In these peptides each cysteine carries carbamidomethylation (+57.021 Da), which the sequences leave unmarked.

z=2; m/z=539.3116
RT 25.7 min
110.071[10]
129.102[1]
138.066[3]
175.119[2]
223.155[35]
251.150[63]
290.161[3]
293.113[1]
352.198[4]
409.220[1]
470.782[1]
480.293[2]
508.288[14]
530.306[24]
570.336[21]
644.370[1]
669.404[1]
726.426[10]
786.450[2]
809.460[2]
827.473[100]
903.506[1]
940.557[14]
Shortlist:
1) HITGVPGIQR	high
Mods: none | Formula: C47H80N16O13 | Measured neutral mass: 1076.609 Da | Order not shown by the fragments: P6-Q9
Assignments:
- 175.119: y1
- 570.336: y5
- 669.404: y6
- 726.426: y7
- 827.473: y8
- 940.557: y9
- 470.782: y9 2+
- 251.150: b2
- 352.198: b3
- 409.220: b4
- 508.288: b5
- 903.506: b9
- 809.460: y8-H2O
- 223.155: a2
- 480.293: a5
- 530.306: precursor-H2O 2+
- 110.071: immonium H

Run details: Experimental condition: run type: standard. Fragmentation type: HCD. Origin: chemical peptide synthesis.